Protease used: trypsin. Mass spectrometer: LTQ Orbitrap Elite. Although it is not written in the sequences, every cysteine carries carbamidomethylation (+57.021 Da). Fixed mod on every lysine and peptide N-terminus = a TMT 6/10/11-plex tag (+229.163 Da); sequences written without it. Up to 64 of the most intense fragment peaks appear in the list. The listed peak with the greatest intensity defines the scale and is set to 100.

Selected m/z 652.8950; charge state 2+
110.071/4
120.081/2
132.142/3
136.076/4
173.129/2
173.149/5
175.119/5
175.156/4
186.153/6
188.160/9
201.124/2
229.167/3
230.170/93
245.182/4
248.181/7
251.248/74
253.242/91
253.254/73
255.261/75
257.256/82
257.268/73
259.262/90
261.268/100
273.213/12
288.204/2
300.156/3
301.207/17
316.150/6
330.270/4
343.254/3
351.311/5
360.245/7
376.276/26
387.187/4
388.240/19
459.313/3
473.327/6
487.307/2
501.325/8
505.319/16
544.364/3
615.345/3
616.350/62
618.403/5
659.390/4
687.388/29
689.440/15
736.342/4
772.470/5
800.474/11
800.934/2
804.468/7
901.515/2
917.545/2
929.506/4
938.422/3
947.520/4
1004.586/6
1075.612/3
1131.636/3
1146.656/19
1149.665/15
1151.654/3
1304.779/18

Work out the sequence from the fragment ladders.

With a charge of 2+, the precursor at m/z 652.8950 amounts to 1303.775 Da as a neutral molecule.

With water plus a proton (19.018) as the starting point, the y ladder from the C-terminus reads:
y1 376.276: +357.258 = K(+229.16)
y2 505.319: +129.043 = E
y3 618.403: +113.084 = L/I
y4 689.440: +71.037 = A
y5 804.468: +115.028 = D
y6 917.545: +113.077 = L/I
y7 1004.586: +87.041 = S
Subtracting the last y ion from MH+: 300.20 = A with the terminal +229.16

b series (read from the N-terminus; start 1.007, a proton):
b1 301.207: +300.200 = A with the terminal +229.16
b2 388.240: +87.033 = S
b3 501.325: +113.085 = L/I
b4 616.350: +115.025 = D
b5 687.388: +71.038 = A
b6 800.474: +113.086 = L/I
Subtracting water and the last b ion from MH+: 486.30 = a gap that could be E + K(+229.16)

Peptide matched to the spectrum: ASLDAIEK, computed mass 1303.775 Da. The steps do not tell L from I, so the letters chosen there are not shown by the ladders.

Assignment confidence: very high, 99%
Peaks accounted for:
- 230.170: whole tag
- 616.350: b4
- 687.388: b5
- 376.276: y1
- 388.240: b2
- 1304.779: precursor
- 301.207: b1
- 505.319: y2
- 689.440: y4
- 273.213: a1
- 800.474: b6
- 501.325: b3
- 360.245: a2
- 804.468: y5
- 1004.586: y7
- 316.150: SLD internal
- 473.327: a3
- 618.403: y3
- 659.390: a5
- 387.187: SLDA internal
- 300.156: LDA internal
- 917.545: y6
- 487.307: y2-H2O